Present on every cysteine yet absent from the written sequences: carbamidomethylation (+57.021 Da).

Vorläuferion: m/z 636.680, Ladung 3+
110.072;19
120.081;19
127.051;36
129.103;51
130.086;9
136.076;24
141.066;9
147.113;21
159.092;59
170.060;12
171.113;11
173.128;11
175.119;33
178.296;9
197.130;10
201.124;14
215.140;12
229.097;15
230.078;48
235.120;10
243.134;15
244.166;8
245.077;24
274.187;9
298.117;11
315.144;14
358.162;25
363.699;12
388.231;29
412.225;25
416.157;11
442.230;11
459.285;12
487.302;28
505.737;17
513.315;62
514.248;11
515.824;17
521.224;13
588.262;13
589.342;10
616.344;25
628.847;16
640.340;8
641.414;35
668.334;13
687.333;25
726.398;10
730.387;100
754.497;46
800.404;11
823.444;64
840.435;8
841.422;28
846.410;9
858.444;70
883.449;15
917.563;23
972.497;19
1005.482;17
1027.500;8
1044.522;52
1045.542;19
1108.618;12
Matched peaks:
  147.113 y1 +K
  726.398 y7
  363.699 y7++
  823.444 y8 +P
  412.225 y8++
  1108.618 y11 +TAL
  588.262 b6
  687.333 b7 +V
  972.497 b10 +ITA
  129.103 y1-H2O
  130.086 y1-NH3
  201.124 y2-NH3
  883.449 b9-H2O
  442.230 b9-H2O++
  110.072 imm H
Call: KEDGSAVITALPHQVSGAK - 0.90
Share of listed intensity explained: 22%
Backbone bonds with an ion: 7 of 18
Precursor neutral mass: 1907.018 Da
Order not shown by the fragments: K1-A6, T9-A10, H13-A18

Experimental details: The peptides come from proteins digested with trypsin. Acquisition: HCD on Orbitrap Fusion Lumos.